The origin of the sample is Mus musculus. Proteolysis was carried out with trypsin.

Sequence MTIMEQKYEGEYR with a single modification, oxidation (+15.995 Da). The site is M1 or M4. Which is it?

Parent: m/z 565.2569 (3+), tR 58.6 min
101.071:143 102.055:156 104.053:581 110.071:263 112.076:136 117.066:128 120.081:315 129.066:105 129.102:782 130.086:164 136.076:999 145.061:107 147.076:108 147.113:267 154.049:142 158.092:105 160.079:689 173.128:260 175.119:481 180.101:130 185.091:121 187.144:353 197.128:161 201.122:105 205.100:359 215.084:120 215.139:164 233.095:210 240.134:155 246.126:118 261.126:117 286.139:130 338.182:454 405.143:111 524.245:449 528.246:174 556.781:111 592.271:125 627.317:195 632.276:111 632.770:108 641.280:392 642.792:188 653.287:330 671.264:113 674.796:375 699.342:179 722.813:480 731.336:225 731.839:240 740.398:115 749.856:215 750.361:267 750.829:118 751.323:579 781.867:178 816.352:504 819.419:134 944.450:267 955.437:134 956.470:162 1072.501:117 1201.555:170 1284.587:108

With the modification on M4 there is a fit to b2 at 233.095, y10^2+ at 674.796 and y11^2+ at 731.336; with it on M1 there is not. The position is M4, as in MTIM(ox)EQKYEGEYR.

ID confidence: 0.99
Fragment matches:
Imm-Q 101.071
Imm-E 102.055
Imm-M 104.053
Imm-Y 136.076
y1-NH3 158.092
y1 175.119
int. TI-CO 187.144
int. TI-H2O 197.128
a2 205.100
b2-H2O 215.084
int. TI 215.139
b2 233.095
int. IM(ox) 261.126
y2 338.182
int. M(ox)EQ 405.143
y4 524.245
y8-NH3^2+ 528.246
y9-H2O^2+ 592.271
y10-CH4SO^2+ 642.792
y5 653.287
y10^2+ 674.796
y11-CH4SO^2+ 699.342
y11^2+ 731.336
y11^2+ isotope 731.839
b12-H2O^2+ 751.323
y12^2+ 781.867
y6 816.352
y7 944.450
y8 1072.501
y9 1201.555
y10-CH4SO 1284.587